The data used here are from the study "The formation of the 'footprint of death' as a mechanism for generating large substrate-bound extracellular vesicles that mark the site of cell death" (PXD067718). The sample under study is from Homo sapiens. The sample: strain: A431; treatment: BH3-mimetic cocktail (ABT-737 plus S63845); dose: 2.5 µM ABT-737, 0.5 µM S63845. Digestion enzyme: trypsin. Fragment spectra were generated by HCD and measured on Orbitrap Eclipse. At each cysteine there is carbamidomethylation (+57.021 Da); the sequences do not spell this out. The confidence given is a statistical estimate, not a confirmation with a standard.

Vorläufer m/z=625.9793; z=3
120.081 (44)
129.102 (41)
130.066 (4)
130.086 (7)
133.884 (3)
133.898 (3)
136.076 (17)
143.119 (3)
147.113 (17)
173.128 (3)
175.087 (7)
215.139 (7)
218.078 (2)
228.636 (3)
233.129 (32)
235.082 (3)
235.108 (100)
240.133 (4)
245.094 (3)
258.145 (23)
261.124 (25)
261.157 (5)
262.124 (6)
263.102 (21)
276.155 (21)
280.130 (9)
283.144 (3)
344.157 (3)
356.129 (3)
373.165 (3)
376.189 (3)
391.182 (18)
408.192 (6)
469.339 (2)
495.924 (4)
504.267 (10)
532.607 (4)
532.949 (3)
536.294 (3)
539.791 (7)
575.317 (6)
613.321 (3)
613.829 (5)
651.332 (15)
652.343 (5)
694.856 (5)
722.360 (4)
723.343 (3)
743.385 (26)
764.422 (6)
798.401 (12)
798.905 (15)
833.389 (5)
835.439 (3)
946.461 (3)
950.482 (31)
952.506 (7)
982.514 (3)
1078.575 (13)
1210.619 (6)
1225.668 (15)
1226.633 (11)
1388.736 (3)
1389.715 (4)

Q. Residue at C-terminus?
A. K = lysine.

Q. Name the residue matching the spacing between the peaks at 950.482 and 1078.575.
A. The peaks are 128.093 apart, matching lysine (K) with residue mass 128.095.

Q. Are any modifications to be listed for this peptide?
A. None.

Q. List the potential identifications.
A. DFQPYFKGEIFLDEK
ID confidence: almost certain

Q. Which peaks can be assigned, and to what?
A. [(120.081, "imm. F"), (129.102, "y1-18"), (130.066, "y2-17(2+)"), (130.086, "y1-17"), (136.076, "imm. Y"), (147.113, "y1"), (233.129, "internal PY-28"), (235.108, "a2"), (245.094, "b2-18"), (258.145, "y2-18"), (261.124, "internal PY"), (261.157, "internal IF"), (263.102, "b2"), (276.155, "y2"), (376.189, "internal FLD"), (391.182, "y3"), (408.192, "internal PYF"), (495.924, "y12(3+)"), (504.267, "y4"), (539.791, "y9(2+)"), (613.321, "y10(2+)"), (651.332, "y5"), (694.856, "y11(2+)"), (764.422, "y6"), (798.401, "y13-18(2+)"), (798.905, "y13-17(2+)"), (950.482, "y8"), (1078.575, "y9")]